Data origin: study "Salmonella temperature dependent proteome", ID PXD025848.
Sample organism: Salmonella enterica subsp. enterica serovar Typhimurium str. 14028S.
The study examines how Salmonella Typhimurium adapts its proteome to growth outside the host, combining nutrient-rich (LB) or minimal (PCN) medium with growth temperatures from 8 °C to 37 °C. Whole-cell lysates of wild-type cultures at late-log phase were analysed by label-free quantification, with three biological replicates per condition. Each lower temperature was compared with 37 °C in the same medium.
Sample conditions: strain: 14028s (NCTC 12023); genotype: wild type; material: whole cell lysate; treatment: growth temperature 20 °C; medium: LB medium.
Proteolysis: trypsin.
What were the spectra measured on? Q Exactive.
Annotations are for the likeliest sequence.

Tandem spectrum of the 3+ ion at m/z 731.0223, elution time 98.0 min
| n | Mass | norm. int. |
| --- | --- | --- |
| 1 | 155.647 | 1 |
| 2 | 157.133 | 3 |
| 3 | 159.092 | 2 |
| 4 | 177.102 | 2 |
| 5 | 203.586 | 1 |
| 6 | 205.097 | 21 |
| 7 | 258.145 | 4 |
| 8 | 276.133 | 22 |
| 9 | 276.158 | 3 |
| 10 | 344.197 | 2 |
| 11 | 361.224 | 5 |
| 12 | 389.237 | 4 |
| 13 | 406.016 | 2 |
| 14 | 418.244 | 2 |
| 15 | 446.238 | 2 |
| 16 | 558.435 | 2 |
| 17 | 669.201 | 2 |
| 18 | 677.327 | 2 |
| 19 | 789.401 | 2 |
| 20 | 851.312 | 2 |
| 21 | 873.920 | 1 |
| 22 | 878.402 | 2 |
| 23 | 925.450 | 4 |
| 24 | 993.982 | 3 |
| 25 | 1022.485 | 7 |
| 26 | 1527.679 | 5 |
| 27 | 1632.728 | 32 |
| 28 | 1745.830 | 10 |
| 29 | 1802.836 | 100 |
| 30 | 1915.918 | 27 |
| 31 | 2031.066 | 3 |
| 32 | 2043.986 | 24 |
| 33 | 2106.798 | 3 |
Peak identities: {"b(17)": 1802.84, "y(14)": 1632.73, "b(18)": 1915.92, "y(19)": 2043.99, "b(3)": 276.13, "b(2)": 205.10, "y(15)": 1745.83, "y(19)^2+": 1022.49, "y(8)": 925.45, "y(2)-H2O": 258.15, "y(3)": 389.24, "y(18)^2+": 993.98, "y(2)": 276.16, "y(6)": 677.33, "b(5)": 446.24, "a(5)": 418.24, "a(2)": 177.10}
Candidate: FGAIGIGSREYDTFC(+57.02)GAIEK, probability 90%
PTMs: carbamidomethylation on C15; Elemental formula: C97H147N25O31S; Calculated monoisotopic mass: 2190.0416 Da; Error: +1.6 ppm; Bonds covered: 9 of 19; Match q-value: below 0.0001; Measured neutral mass: 2190.045 Da